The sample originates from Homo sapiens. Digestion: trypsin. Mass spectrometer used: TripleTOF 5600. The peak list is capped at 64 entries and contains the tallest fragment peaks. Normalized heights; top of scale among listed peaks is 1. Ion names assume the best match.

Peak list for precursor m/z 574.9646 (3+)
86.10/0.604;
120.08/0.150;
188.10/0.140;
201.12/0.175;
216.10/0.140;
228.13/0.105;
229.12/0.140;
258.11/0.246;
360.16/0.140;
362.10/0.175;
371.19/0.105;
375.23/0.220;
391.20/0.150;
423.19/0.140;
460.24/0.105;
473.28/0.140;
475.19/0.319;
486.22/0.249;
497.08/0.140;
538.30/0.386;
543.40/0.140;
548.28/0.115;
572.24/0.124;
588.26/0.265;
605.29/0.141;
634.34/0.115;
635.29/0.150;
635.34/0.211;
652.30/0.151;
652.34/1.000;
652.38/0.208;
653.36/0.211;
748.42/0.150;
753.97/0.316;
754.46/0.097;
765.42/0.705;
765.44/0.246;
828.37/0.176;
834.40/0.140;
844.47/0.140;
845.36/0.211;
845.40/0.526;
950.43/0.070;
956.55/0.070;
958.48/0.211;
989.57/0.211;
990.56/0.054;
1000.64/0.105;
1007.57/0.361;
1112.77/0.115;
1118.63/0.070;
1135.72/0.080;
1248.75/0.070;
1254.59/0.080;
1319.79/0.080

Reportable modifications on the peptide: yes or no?
No, nothing to report.

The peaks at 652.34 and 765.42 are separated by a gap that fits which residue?
With a residue mass of 113.08, leucine or isoleucine (L/I) matches the gap of 113.08.

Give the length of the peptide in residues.
Residues: 14.

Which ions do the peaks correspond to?
375.23,y3 +ISR
538.30,y4 +Y
652.34,y5 +N
765.42,y6 +L
1007.57,y8 +EI
229.12,b2 +LD
360.16,b3 +M
475.19,b4 +D
588.26,b5 +I
845.36,b7 +QE
634.34,y5-H2O
201.12,a2
362.10,int DMD
371.19,int IQE
486.22,int DIQE
86.10,immonium L/I

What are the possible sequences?
LDMDIQEILNYISR
P(correct): 0.99

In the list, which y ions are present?
y3, y4, y5, y6 and y8.